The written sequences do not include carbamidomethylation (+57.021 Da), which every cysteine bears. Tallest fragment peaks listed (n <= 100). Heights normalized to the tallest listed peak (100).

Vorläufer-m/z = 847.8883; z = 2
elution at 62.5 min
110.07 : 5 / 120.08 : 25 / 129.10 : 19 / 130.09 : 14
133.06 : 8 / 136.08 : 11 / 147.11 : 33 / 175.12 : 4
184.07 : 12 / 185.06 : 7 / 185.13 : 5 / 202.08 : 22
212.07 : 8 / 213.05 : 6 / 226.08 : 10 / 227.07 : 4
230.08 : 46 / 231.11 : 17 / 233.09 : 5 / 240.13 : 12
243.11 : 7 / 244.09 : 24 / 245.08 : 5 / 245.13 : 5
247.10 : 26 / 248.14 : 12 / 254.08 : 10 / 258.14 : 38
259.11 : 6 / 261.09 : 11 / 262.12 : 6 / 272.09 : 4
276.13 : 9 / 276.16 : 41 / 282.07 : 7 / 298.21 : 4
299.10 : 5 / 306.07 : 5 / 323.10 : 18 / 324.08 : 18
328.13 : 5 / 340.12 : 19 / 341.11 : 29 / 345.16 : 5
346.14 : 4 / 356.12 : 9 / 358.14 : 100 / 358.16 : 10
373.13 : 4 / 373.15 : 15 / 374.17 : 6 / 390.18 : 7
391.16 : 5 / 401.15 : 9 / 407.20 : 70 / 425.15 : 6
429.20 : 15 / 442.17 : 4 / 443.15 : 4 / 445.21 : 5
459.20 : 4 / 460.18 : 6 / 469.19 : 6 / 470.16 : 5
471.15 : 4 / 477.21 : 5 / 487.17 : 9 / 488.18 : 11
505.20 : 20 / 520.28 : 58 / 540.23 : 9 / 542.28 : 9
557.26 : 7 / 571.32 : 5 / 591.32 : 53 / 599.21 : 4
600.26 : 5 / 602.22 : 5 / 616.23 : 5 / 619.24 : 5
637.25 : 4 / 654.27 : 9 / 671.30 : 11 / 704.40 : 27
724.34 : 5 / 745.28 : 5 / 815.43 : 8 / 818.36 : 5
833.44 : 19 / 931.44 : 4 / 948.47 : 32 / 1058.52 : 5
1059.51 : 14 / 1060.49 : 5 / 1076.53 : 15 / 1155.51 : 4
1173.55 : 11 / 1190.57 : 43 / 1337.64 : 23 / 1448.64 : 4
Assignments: 147.11 = y1 | 276.16 = y2 | 407.20 = y3 | 520.28 = y4 | 591.32 = y5 | 704.40 = y6 | 833.44 = y7 | 948.47 = y8 | 1076.53 = y9 | 1190.57 = y10 | 1337.64 = y11 | 230.08 = b2 | 358.14 = b3 | 505.20 = b4 | 619.24 = b5 | 129.10 = y1-H2O | 130.09 = y1-NH3 | 258.14 = y2-H2O | 815.43 = y7-H2O | 931.44 = y8-NH3 | 1058.52 = y9-H2O | 1059.51 = y9-NH3 | 1173.55 = y10-NH3 | 724.34 = y12-H2O++ | 212.07 = b2-H2O | 213.05 = b2-NH3 | 340.12 = b3-H2O | 341.11 = b3-NH3 | 488.18 = b4-NH3 | 602.22 = b5-NH3 | 202.08 = a2 | 477.21 = a4 | 185.13 = internal LA | 227.07 = internal DE-H2O | 233.09 = internal ME-CO | 243.11 = internal NQ | 244.09 = internal N(deam)Q | 245.08 = internal DE | 245.13 = internal LM | 248.14 = internal QF-CO | 261.09 = internal ME | 262.12 = internal FN | 276.13 = internal QF | 298.21 = internal LAL | 358.16 = internal DEL | 373.13 = internal QDE | 374.17 = internal LME | 390.18 = internal QFN | 391.16 = internal N(deam)QF | 429.20 = internal DELA | 445.21 = internal ALME | 120.08 = imm F
Candidate peptides: {"NN(deam)QFNQDELALMEK": "tentative", "N(deam)NQFNQDELALMEK": "tentative"}
The fragments leave the site open.
Precursor neutral mass: 1693.762 Da

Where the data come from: Species of origin: Homo sapiens. The sample was digested using trypsin. Fragmentation used: HCD.